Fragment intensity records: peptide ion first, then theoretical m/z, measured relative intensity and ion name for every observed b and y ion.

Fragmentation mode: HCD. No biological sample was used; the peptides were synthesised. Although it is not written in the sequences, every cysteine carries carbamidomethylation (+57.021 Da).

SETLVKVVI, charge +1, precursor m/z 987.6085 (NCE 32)
217.08: 14 "b2+"
318.13: 67 "b3+"
431.21: 91 "b4+"
458.33: 21 "y4+"
530.28: 45 "b5+"
757.45: 100 "b7+"
856.51: 33 "b8+"

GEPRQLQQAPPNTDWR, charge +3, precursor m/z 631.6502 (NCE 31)
175.12: 4 "y1+"
187.07: 12 "b2+"
284.12: 2 "b3+"
341.19: 2 "b6++"
361.20: 49 "y2+"
394.69: 11 "y6++"
405.22: 7 "b7++"
440.23: 3 "b4+"
443.21: 67 "y7++"
469.25: 11 "b8++"
476.23: 1 "y3+"
478.73: 1 "y8++"
504.76: 8 "b9++"
553.29: 1 "b10++"
568.28: 4 "b5+"
577.27: 3 "y4+"
681.37: 8 "b6+"
691.32: 8 "y5+"
788.37: 40 "y6+"
805.41: 3 "y13++"
809.43: 17 "b7+"
853.94: 14 "y14++"
885.42: 100 "y7+"
918.46: 3 "y15++"
937.48: 7 "b8+"
956.46: 10 "y8+"
1008.52: 29 "b9+"
1084.52: 4 "y9+"

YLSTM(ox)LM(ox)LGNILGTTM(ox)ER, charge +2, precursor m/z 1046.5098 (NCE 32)
175.12: 30 "y1+"
277.15: 24 "b2+"
304.16: 6 "y2+"
364.19: 5 "b3+"
451.20: 15 "y3+"
552.24: 21 "y4+"
612.27: 7 "b5+"
653.29: 15 "y5+"
710.31: 100 "y6+"
725.35: 5 "b6+"
823.40: 76 "y7+"
936.48: 27 "y8+"
1050.52: 28 "y9+"
1107.55: 96 "y10+"
1220.63: 65 "y11+"
1269.62: 14 "b11+"
1367.67: 28 "y12+"
1480.75: 21 "y13+"

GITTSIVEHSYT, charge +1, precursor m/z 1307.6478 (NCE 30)
460.24: 16 "b5+"
507.22: 100 "y4+"
573.32: 16 "b6+"
636.26: 47 "y5+"
672.39: 15 "b7+"
735.33: 36 "y6+"
938.49: 78 "b9+"
1025.53: 76 "b10+"
1188.59: 45 "b11+"

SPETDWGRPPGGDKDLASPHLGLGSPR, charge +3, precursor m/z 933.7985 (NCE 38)
175.12: 39 "y1+"
185.09: 60 "b2+"
272.17: 21 "y2+"
314.13: 24 "b3+"
415.18: 8 "b4+"
416.23: 14 "y4+"
418.74: 39 "y8++"
467.27: 22 "y9++"
529.31: 13 "y5+"
530.21: 15 "b5+"
586.33: 81 "y6+"
699.41: 73 "y7+"
798.36: 11 "b15++"
836.47: 33 "y8+"
929.41: 21 "b8+"
933.53: 100 "y9+"
935.99: 14 "y19++"
1020.56: 55 "y10+"
1091.60: 31 "y11+"
1135.59: 29 "y22++"
1204.68: 19 "y12+"
1243.63: 10 "y24++"
1352.59: 13 "b13+"
1595.71: 10 "b15+"

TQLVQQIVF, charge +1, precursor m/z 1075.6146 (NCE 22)
230.11: 3 "b2+"
265.15: 1 "y2+"
343.20: 8 "b3+"
442.27: 10 "b4+"
506.30: 6 "y4+"
570.32: 13 "b5+"
634.36: 15 "y5+"
698.38: 35 "b6+"
733.42: 3 "y6+"
811.47: 100 "b7+"
846.51: 4 "y7+"
910.54: 69 "b8+"

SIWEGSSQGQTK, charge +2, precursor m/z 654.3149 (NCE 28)
147.11: 13 "y1+"
201.12: 29 "b2+"
248.16: 7 "y2+"
387.20: 18 "b3+"
433.24: 8 "y4+"
516.25: 8 "b4+"
554.26: 65 "y10++"
648.33: 32 "y6+"
735.36: 8 "y7+"
792.38: 100 "y8+"
921.43: 54 "y9+"
1107.51: 45 "y10+"

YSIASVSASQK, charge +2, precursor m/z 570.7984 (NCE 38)
147.11: 36 "y1+"
251.10: 69 "b2+"
275.17: 22 "y2+"
362.20: 68 "y3+"
364.19: 9 "b3+"
433.24: 28 "y4+"
520.27: 76 "y5+"
619.34: 31 "y6+"
706.37: 80 "y7+"
777.41: 100 "y8+"
890.49: 26 "y9+"
977.53: 21 "y10+"

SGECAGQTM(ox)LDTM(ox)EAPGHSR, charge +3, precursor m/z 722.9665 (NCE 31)
145.06: 14 "b2+"
175.12: 5 "y1+"
262.15: 11 "y2+"
274.10: 20 "b3+"
277.15: 15 "y5++"
312.66: 4 "y6++"
399.21: 5 "y3+"
434.13: 9 "b4+"
450.70: 4 "y8++"
456.23: 8 "y4+"
501.23: 5 "y9++"
505.17: 8 "b5+"
553.28: 100 "y5+"
558.74: 4 "y10++"
562.19: 3 "b6+"
615.28: 3 "y11++"
624.32: 24 "y6+"
688.80: 6 "y12++"
690.25: 5 "b7+"
739.32: 13 "y13++"
753.36: 19 "y7+"
803.35: 3 "y14++"
831.86: 23 "y15++"
867.38: 19 "y16++"
900.40: 8 "y8+"
938.33: 1 "b9+"
947.40: 10 "y17++"
1001.45: 10 "y9+"
1116.47: 11 "y10+"
1229.56: 5 "y11+"

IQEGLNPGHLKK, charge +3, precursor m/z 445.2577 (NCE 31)
147.11: 31 "y1+"
242.15: 40 "b2+"
263.18: 4 "y4++"
275.21: 15 "y2+"
340.22: 27 "y6++"
371.19: 5 "b3+"
388.29: 10 "y3+"
397.24: 18 "y7++"
428.21: 8 "b4+"
453.78: 7 "y8++"
482.29: 30 "y9++"
525.35: 10 "y4+"
546.81: 49 "y10++"
582.37: 13 "y5+"
610.84: 18 "y11++"
655.34: 4 "b6+"
679.42: 100 "y6+"
793.47: 27 "y7+"
906.55: 3 "y8+"
963.57: 11 "y9+"

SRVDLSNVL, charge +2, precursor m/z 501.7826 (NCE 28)
132.10: 12 "y1+"
231.17: 5 "y2+"
244.14: 1 "b2+"
286.16: 1 "b5++"
329.68: 2 "b6++"
343.21: 1 "b3+"
386.70: 3 "b7++"
436.24: 5 "b8++"
458.24: 5 "b4+"
571.32: 11 "b5+"
658.35: 8 "b6+"
772.39: 100 "b7+"
871.46: 22 "b8+"

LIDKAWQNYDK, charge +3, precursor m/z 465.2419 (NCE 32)
147.11: 29 "y1+"
227.18: 12 "b2+"
262.14: 35 "y2+"
342.20: 1 "b3+"
425.20: 26 "y3+"
427.20: 2 "y6++"
470.30: 1 "b4+"
526.76: 48 "y8++"
539.25: 46 "y4+"
541.33: 3 "b5+"
584.28: 65 "y9++"
640.82: 31 "y10++"
667.30: 34 "y5+"
853.38: 80 "y6+"
924.42: 100 "y7+"
1052.52: 8 "y8+"
1167.54: 7 "y9+"

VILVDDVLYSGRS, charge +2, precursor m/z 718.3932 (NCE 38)
106.05: 1 "y1+"
213.16: 100 "b2+"
262.15: 1 "y2+"
319.17: 7 "y3+"
326.24: 24 "b3+"
406.20: 16 "y4+"
425.31: 2 "b4+"
569.27: 25 "y5+"
655.37: 3 "b6+"
682.35: 30 "y6+"
781.42: 34 "y7+"
896.45: 29 "y8+"
1011.47: 51 "y9+"
1110.54: 36 "y10+"
1223.63: 37 "y11+"
1336.71: 2 "y12+"

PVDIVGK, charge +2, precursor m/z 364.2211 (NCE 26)
147.11: 25 "y1+"
197.13: 27 "b2+"
204.13: 51 "y2+"
303.20: 30 "y3+"
312.16: 28 "b3+"
416.29: 15 "y4+"
425.24: 23 "b4+"
524.31: 5 "b5+"
531.31: 100 "y5+"
630.38: 68 "y6+"